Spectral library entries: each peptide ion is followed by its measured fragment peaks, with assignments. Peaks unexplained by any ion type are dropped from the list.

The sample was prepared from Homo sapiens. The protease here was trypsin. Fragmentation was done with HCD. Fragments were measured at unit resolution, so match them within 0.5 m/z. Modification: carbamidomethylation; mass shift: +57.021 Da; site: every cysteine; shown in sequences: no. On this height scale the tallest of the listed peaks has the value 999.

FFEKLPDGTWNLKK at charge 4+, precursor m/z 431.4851
257.25,127 "y2-H2O"
258.19,248 "y2-NH3"
267.22,999 "a2"
275.25,444 "y2"
295.16,205 "b2"
388.32,355 "y3"
485.33,194 "y4-NH3"
502.43,589 "y4"
518.40,421 "b9 2+"
529.80,234 "y9 2+"
665.43,125 "b5"
671.38,193 "y5-NH3"
688.48,513 "y5"
689.52,190 "y5 iso1"
846.59,362 "y7"
961.57,328 "y8"
962.58,159 "y8 iso1"
1058.65,422 "y9"
1059.59,169 "y9 iso1"
Probability: 0.99

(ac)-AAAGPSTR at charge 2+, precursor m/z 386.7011
230.68,139 "y4 2+"
256.15,205 "b3"
259.18,94 "y2-NH3 or y5 2+"
276.17,85 "y2"
295.14,47 "b4-H2O"
345.20,52 "y3-H2O"
363.24,232 "y3"
443.25,153 "y4-NH3"
460.25,432 "y4"
500.25,92 "y5-NH3"
517.33,999 "y5"
518.18,89 "y5 iso1"
571.39,46 "y6-NH3"
588.37,541 "y6"
589.27,51 "y6 iso1"
659.42,178 "y7"
Probability: 0.99

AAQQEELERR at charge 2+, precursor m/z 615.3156
271.23,500 "b3"
313.35,458 "y2-H2O"
331.24,952 "y2"
382.21,209 "b4-NH3"
399.25,363 "b4"
510.25,213 "b5-H2O"
544.32,310 "y8 2+"
573.45,425 "y4"
639.26,177 "b6-H2O"
657.28,219 "b6"
702.53,233 "y5"
770.41,167 "b7"
814.48,999 "y6-NH3"
899.56,484 "b8"
900.68,201 "b8 iso1"
1055.60,360 "b9"
Probability: 0.99

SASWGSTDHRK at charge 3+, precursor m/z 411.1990
228.14,108 "b3-H2O"
236.11,139 "b5-H2O 2+"
246.14,999 "b3"
303.32,157 "y2"
400.75,159 "y7 2+"
440.32,833 "y3"
441.31,209 "y3 iso1"
465.35,167 "b9 2+"
537.32,163 "y9 2+ or y4-H2O"
656.31,117 "y5"
743.38,186 "y6"
800.52,927 "y7"
801.40,285 "y7 iso1"
Probability: 0.99